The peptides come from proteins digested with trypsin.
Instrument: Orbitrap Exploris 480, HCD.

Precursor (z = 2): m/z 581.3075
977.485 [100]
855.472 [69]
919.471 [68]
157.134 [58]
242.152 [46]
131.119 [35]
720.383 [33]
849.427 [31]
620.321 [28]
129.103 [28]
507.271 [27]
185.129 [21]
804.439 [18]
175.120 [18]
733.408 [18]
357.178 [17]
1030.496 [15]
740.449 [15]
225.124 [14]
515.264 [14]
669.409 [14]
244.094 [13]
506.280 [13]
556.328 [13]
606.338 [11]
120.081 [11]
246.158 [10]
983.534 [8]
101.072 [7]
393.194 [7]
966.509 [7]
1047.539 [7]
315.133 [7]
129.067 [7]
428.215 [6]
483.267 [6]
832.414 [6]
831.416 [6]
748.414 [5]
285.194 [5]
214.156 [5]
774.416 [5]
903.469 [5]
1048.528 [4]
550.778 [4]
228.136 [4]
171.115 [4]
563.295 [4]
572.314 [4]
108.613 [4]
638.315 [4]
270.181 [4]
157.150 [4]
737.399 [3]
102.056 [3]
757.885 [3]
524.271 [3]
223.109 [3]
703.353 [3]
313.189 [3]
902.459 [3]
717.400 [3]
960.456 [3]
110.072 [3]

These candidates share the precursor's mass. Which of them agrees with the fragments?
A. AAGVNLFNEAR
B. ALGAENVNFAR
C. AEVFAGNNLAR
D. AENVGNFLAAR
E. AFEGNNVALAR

Answer: B

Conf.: very strong
Peak annotations: int(GA-CO) (101.07), E immonium (102.06), F immonium (120.08), int(GA) (129.07), a2 (157.13), int(LG) (171.12), y1 (175.12), b2 (185.13), a3 (214.16), b3 (242.15), int(EN) (244.09), y2 (246.16), a4 (285.19), b4 (313.19), int(AEN) (315.13), y4 (507.27), y5 (606.34), b7-NH3 (638.32), y6-NH3 (703.35), y6 (720.38), y7-H2O (831.42), y7-H2O iso1 (832.41), y7 (849.43), y8-H2O (902.46), y9-NH3 (960.46), y9 (977.49)